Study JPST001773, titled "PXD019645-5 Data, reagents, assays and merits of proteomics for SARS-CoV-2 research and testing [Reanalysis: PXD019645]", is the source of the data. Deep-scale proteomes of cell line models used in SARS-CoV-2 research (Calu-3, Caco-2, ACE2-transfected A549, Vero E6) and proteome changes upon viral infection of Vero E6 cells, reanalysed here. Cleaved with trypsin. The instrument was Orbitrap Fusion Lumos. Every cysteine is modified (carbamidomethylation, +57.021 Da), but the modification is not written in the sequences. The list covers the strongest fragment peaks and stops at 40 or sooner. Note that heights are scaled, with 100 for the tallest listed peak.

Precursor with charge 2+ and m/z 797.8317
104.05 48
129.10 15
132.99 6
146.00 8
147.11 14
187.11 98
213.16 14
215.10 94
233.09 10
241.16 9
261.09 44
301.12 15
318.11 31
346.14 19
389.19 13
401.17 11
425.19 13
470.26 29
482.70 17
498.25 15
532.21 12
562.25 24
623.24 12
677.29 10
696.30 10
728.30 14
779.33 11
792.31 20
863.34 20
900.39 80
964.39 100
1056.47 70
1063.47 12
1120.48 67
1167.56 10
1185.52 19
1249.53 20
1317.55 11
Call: DVMEGVTADDHMM(+15.99)K
Confidence: 55%
Also possible: DVMEGVTADDHM(+15.99)MK, probability 45%
Localization is not certain.
Matched peaks for the leading candidate: 147.11 = y1; 425.19 = y3; 562.25 = y4; 792.31 = y6; 863.34 = y7; 964.39 = y8; 482.70 = y8++; 1063.47 = y9; 1120.48 = y10; 1249.53 = y11; 215.10 = b2; 346.14 = b3; 532.21 = b5; 129.10 = y1-H2O; 498.25 = y4-CH4SO; 728.30 = y6-CH4SO; 1056.47 = y10-CH4SO; 1185.52 = y11-CH4SO; 900.39 = b9-H2O; 187.11 = a2; 233.09 = int. ME-CO; 261.09 = int. ME; 318.11 = int. MEG; 104.05 = immonium M